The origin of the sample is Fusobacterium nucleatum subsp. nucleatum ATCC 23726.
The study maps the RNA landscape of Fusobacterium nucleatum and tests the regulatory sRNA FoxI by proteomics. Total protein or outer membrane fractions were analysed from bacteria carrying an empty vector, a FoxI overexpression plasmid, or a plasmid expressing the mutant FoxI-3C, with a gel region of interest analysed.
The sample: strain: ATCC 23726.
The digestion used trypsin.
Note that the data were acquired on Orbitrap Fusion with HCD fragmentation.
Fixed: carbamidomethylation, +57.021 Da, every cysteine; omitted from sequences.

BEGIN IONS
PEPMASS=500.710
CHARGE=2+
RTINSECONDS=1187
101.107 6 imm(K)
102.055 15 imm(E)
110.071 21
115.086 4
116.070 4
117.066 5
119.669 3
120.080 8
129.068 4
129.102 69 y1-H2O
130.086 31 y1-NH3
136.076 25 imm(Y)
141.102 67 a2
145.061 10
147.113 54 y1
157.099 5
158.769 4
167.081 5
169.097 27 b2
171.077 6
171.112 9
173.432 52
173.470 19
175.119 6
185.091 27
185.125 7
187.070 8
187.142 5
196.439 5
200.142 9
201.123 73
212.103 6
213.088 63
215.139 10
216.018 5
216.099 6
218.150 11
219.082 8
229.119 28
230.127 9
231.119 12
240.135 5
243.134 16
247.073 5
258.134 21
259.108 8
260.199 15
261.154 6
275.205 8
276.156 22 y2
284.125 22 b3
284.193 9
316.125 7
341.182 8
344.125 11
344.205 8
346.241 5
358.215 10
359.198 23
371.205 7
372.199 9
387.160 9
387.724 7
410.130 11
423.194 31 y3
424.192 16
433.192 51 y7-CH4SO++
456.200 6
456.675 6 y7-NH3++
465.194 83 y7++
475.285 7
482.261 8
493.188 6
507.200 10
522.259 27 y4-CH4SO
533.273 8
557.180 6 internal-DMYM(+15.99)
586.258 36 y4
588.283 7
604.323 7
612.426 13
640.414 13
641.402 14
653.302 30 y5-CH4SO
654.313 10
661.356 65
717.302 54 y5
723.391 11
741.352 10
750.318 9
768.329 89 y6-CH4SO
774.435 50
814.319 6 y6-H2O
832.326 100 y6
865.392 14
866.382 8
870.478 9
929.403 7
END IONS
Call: APDMYM(+15.99)EK (prob. 99%)
Mods: oxidation on M6
Theoretical neutral mass: 999.4042 Da
Explained intensity: 47%
Backbone bonds with an ion: 7 of 7
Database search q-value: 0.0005
Protein: Fructose-1,6-bisphosphatase (glpX, D5RCD7)
Neutral mass: 999.405 Da